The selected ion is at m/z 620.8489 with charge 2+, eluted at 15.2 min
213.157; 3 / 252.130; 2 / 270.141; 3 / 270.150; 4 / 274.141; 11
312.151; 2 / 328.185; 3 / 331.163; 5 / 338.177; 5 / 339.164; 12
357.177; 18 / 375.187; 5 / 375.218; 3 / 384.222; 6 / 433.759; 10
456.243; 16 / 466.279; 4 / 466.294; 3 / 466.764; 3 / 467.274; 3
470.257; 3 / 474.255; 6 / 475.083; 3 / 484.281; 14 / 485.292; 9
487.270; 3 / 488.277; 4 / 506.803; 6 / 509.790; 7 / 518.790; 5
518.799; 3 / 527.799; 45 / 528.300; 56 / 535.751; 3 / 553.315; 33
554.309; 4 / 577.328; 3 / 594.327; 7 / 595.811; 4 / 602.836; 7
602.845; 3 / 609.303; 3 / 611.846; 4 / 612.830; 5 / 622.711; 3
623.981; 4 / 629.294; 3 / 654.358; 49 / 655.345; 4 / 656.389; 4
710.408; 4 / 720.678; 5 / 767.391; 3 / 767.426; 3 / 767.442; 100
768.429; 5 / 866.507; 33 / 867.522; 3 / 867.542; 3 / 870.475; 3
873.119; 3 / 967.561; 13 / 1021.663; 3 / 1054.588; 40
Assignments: y2+ +YR 338.177, y3+ +K 466.279, y4+ +S 553.315, y5+ +T 654.358, y6+ +L 767.442, y6++ 384.222, y7+ +V 866.507, y7++ 433.759, y8+ +T 967.561, y8++ 484.281, y9+ +S 1054.588, y9++ 527.799, y10++ +V 577.328, b3+ +SVS 274.141, b4+ +T 375.187, b5+ +V 474.255, y6-H2O++ 375.218, y9-H2O++ 518.790, b4-H2O+ 357.177, b5-H2O+ 456.243, p-H2O++ 611.846, y9++ M+1 528.300
Plausible peptides:
1. SVSTVLTSKYR | secure, 99%
PTMs: none
Formula: C54H93N15O18
Error: +0.8 ppm
Intensity explained: 74%
Backbone bonds with an ion: 9 of 10
Measured neutral mass: 1239.683 Da
Order not shown by the fragments: Y10-R11

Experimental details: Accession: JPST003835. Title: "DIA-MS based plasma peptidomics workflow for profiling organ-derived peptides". Sample: Mus musculus. Sample conditions: material: kidney; extract: endogenous peptide extract. The workflow contained no protease digestion step. Acquisition instrument: timsTOF HT.